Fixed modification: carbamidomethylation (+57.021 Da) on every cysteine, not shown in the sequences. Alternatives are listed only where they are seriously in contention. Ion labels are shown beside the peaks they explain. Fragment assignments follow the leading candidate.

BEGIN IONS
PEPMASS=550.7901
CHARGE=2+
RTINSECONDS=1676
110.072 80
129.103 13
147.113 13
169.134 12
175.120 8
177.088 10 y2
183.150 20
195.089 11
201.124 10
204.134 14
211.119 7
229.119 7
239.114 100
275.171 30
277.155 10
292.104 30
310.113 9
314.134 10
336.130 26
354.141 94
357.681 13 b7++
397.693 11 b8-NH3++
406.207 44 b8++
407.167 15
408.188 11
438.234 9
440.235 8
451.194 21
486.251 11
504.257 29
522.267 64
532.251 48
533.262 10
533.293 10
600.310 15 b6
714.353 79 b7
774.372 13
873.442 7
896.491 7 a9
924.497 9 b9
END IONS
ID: GRPTSTNPIAS (prob. 0.60)

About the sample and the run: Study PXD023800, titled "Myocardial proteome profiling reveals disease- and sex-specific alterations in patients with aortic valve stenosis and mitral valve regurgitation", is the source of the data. The biological source of the sample is Homo sapiens. The protein sample was treated with trypsin for digestion. For these spectra the fragmentation method was HCD.